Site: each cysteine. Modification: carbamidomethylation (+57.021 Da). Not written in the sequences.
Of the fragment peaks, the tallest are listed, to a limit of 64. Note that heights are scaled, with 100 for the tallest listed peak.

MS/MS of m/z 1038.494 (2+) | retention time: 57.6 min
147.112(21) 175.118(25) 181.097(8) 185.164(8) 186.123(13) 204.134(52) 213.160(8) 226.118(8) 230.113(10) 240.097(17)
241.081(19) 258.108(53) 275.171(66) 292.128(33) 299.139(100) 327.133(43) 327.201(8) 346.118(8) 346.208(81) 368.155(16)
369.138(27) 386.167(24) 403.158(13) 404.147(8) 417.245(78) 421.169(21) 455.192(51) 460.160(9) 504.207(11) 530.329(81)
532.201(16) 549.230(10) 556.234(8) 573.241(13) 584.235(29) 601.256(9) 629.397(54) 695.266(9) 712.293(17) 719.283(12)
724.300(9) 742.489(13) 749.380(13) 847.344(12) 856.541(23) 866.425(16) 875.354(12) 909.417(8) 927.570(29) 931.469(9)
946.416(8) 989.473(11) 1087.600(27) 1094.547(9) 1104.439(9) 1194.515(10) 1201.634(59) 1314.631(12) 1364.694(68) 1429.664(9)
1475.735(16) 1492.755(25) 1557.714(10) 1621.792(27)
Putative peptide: YYQEQYNCANIVLAAAGK [99%]
Mods: only the fixed ones; Explained intensity: 77%; Bonds covered: 13 of 17; Taxon: Moorella thermoacetica; Order not shown by the fragments: C8-I11
Peak annotations: y1 (147.11), int(IV-CO) (185.16), y2-H2O (186.12), y2 (204.13), int(IV) (213.16), int(QE-CO) (230.11), int(QE-H2O) (240.10), int(QE) (258.11), y3 (275.17), int(YQ) (292.13), a2 (299.14), b2 (327.13), int(NIV) (327.20), int(NCA) (346.12), y4 (346.21), int(QEQ-H2O) (368.16), int(QEQ) (386.17), int(YQE-H2O) (403.16), y5 (417.25), int(YQE) (421.17), b3 (455.19), int(NCAN) (460.16), y6 (530.33), int(YQEQ) (549.23), b4 (584.24), y7 (629.40), b5-NH3 (695.27), b5 (712.29), y16-H2O^2 (866.43), b6 (875.35), y11 (1087.60), y12 (1201.63), y13 (1364.69), y14-NH3 (1475.74), y14 (1492.76), y15 (1621.79)

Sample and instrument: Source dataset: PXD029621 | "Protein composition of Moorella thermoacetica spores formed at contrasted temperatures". Source species: Moorella thermoacetica ATCC 39073. Conditions of this sample: strain: ATCC 39073; material: spores; treatment: sporulation at 55 °C; medium: meat liver agar; extract: total spore protein extract. Digestion was done with trypsin. Fragment spectra were generated by HCD and measured on Exactive Plus.